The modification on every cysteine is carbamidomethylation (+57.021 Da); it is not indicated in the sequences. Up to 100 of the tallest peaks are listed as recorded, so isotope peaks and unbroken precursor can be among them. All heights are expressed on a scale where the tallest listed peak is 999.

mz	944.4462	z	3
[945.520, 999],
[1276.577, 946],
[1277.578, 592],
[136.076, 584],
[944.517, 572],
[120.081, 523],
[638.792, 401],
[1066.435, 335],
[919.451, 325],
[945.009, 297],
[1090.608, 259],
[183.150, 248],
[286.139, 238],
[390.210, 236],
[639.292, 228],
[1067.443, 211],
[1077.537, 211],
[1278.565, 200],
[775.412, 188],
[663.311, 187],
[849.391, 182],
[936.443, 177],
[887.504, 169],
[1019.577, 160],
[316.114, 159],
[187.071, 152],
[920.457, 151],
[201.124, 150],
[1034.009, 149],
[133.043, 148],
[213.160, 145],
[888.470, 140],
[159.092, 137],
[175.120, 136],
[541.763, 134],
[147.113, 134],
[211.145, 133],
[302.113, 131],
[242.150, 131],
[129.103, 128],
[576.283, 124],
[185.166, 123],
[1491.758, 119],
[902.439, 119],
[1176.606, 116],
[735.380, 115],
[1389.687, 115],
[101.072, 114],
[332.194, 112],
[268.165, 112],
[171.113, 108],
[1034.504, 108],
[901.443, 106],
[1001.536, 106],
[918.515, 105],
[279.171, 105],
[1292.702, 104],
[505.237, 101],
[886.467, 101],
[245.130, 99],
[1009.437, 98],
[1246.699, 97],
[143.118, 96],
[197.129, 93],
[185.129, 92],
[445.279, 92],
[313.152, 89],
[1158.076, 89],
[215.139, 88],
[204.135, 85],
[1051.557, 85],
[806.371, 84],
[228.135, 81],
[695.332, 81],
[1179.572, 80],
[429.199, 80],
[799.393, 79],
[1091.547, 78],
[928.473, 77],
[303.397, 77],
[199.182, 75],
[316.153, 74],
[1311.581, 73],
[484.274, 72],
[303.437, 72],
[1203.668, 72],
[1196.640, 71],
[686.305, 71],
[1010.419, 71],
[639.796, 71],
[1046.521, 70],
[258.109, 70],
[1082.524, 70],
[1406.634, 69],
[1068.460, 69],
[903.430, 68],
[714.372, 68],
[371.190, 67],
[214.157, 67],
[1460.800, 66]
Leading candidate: QLGESFSGIYCSLLPLGCWSADSQR
P(correct): 0.98
PTMs: only the fixed ones | Chemical formula: C123H187N33O40S2 | Monoisotopic mass: 2830.3055 Da | Precursor error: +4.0 ppm | Intensity explained: 42% | Observed mass: 2830.317 Da
Peak assignments:
175.120: y1
390.210: y3
505.237: y4
576.283: y5
663.311: y6
849.391: y7
1009.437: y8
1066.435: y9
1276.577: y11
638.792: y11++
1389.687: y12
695.332: y12++
242.150: b2
806.371: b8
919.451: b9
1082.524: b10
901.443: b9-H2O
902.439: b9-NH3
1311.581: b12-H2O
101.072: a1
214.157: a2
268.165: int(PLG)
120.081: imm F
133.043: imm C(cam)
136.076: imm Y
159.092: imm W
639.292: y11++ M+1
639.796: y11++ M+2
920.457: b9 M+1
1067.443: y9 M+1
1277.578: y11 M+1
Probable second peptide in the scan: VLIDGVLQYLPFQAAGGK, 2+, precursor 945.03. Ions: y1 147.113, y2 204.135, b2 213.160, y4 332.194, y8 775.412, y10 1051.557, y12 1292.702

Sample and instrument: Species listed for the study: Homo sapiens and Mus musculus. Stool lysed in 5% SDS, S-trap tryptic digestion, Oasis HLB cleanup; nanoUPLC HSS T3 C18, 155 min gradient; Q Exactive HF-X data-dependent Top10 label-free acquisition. Proteolysis: trypsin. MS/MS fragmentation: HCD.